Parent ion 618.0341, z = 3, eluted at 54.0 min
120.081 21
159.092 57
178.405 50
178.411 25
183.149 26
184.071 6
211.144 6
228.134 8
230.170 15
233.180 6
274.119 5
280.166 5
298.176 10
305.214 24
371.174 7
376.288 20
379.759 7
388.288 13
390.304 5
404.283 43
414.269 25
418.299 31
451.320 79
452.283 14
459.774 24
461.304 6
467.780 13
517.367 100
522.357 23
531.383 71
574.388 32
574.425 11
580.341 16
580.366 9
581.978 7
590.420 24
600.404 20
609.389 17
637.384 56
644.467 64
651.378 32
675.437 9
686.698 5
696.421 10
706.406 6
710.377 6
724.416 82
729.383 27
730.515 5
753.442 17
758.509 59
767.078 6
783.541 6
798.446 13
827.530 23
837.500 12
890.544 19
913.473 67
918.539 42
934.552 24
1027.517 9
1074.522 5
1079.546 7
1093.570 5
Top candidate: (+304.21)-LLLNC(+57.02)PLSGEK(+304.21)
Est. probability: 99%
Next best: nothing close
Molecular formula: C70[13C]14H144N16[15N]4O23S
Theoretical neutral mass: 1851.0785 Da
Precursor error: +1.1 ppm
Intensity explained: 42%
Bond coverage: 10 of 10
Source protein: Unhealthy ribosome biogenesis protein 2 homolog (URB2, Q14146)
Precursor neutral mass: 1851.080 Da
Residues whose order the peaks leave open: none
Peak annotations: {"y1": 451.320, "y2": 580.366, "y3": 637.384, "y4": 724.416, "y5": 837.500, "y6": 934.552, "y6²⁺": 467.780, "b1": 418.299, "b2": 531.383, "b3": 644.467, "b4": 758.509, "b5": 918.539, "y4-H2O": 706.406, "a1": 390.304, "a4": 730.515, "a5": 890.544, "PLS-H2O internal": 280.166, "PLS internal": 298.176, "C(+57.02)PL internal": 371.174, "cleaved tag": 305.214}
Likely also present: (+304.21)-FQAFDWGSSAK(+304.21) (3+), giving y2 522.357, b2 580.341, y3 609.389, b3 651.378, y4 696.421, y5 753.442, b4 798.446, b5 913.473

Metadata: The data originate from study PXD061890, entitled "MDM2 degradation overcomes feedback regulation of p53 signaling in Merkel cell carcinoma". The analysed material came from Homo sapiens. Proteins were proteolysed with trypsin. Instrument = Orbitrap Fusion Lumos; fragmentation = HCD.